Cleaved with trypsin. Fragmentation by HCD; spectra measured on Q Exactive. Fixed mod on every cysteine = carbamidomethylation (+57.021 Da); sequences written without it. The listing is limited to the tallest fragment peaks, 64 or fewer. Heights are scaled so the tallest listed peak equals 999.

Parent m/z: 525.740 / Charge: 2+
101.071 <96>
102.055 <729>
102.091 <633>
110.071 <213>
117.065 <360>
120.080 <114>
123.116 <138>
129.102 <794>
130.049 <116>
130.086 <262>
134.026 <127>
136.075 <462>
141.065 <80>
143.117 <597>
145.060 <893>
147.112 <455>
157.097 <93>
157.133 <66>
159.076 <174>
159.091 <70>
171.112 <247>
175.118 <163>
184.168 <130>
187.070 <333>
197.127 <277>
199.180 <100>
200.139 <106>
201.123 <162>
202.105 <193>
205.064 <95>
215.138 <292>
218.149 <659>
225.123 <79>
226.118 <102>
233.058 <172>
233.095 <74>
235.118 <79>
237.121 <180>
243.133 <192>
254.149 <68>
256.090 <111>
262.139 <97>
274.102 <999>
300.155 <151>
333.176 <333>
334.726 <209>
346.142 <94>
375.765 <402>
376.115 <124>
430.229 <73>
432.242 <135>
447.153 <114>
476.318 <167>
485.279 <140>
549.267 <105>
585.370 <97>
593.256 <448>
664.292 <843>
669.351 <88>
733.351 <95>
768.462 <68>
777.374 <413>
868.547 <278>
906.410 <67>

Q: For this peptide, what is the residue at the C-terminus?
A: Lysine, i.e. K.

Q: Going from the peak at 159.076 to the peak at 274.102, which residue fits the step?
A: The residue mass of aspartate (D) is 115.027, which matches the gap of 115.026.

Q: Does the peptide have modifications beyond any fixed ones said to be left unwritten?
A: Modifications to report: none.

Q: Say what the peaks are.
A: 129.10 = y1-H2O | 130.09 = y1-NH3 | 141.07 = b2-H2O | 147.11 = y1 | 159.08 = b2 | 256.09 = b3-H2O | 262.14 = y2 | 274.10 = b3 | 346.14 = int. VMD | 664.29 = y6 | 777.37 = y7

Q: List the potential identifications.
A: TGDIGVMDDK (99%)

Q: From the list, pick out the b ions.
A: b2 and b3.

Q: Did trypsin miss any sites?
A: Missed cleavages: none.